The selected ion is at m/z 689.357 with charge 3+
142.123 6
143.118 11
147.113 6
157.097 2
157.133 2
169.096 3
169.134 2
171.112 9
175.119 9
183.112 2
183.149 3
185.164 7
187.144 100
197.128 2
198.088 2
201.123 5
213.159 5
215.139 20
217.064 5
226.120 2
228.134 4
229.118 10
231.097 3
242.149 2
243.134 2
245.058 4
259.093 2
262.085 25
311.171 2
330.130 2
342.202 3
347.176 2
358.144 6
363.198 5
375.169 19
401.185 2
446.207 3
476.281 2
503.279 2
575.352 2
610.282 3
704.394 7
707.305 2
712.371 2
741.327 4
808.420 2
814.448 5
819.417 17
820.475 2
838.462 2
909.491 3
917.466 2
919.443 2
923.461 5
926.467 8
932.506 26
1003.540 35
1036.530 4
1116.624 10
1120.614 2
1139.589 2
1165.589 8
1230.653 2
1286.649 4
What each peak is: [(147.113, "y(1)"), (610.282, "y(5)"), (741.327, "y(6)"), (712.371, "y(12)^2+"), (926.467, "y(16)^2+"), (215.139, "b(2)"), (917.466, "y(16)-H2O^2+"), (197.128, "b(2)-H2O"), (187.144, "a(2)"), (242.149, "internal AVA"), (330.130, "internal EEA")]
Candidates: {"TIEEAVAIRDKVMSNFDK": 0.90}
Explained intensity: 33% | Bond coverage: 5 of 17 | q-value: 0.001 | Precursor neutral mass: 2065.049 Da | Order taken from the database: T1-I2, E3-V6, A7-V12, S14-D17
Looks chimeric with: M[Oxidation]NLALDEVLTSR [z=2] - y(1) 175.119, b(2) 262.085, y(3) 363.198, b(3) 375.169, b(4) 446.207, y(4) 476.281, y(5) 575.352, y(6) 704.394, y(7) 819.417, y(8) 932.506, y(9) 1003.540, y(10) 1116.624

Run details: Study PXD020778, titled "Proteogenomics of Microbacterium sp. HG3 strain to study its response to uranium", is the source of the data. The sample material stems from Microbacterium sp. Conditions of this sample: strain: HG3. For digestion, trypsin was used. Instrument of acquisition: Q Exactive HF.